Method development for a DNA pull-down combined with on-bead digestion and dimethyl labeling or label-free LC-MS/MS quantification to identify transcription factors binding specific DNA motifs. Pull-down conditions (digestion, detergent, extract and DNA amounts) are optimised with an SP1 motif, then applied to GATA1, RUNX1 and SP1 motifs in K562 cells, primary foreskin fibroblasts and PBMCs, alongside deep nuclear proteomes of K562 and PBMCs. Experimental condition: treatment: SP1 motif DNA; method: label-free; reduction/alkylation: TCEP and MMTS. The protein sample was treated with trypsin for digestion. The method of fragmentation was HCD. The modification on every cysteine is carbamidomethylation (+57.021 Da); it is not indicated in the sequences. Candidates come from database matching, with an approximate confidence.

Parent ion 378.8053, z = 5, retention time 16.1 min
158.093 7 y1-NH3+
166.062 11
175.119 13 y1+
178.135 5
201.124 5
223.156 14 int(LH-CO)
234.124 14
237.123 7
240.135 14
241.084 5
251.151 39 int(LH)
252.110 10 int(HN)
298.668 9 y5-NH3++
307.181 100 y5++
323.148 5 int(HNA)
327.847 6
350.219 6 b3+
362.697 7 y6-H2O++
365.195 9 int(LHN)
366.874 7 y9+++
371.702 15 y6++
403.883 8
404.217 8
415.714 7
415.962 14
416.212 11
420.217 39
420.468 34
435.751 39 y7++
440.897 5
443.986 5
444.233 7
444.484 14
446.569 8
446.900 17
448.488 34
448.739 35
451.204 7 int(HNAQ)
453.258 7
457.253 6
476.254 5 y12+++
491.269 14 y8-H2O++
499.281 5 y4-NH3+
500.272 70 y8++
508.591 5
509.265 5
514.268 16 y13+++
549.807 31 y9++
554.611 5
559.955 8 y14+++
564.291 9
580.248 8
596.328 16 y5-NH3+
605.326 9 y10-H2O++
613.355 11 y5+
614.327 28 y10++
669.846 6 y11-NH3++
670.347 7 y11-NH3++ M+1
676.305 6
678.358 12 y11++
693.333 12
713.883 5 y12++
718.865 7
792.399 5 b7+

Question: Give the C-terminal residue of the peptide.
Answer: Arginine (R)

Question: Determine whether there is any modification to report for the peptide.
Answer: None to report.

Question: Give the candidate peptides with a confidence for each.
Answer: VLHNAQEVEKEPGQRR (confidence 99%)

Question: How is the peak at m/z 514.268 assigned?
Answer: The peak at m/z 514.268 belongs to y13+++, i.e. the last 13 residues (NAQEVEKEPGQRR), charge 3+.

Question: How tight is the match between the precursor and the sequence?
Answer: From the calculated m/z, 378.8046, an error of +1.8 ppm follows.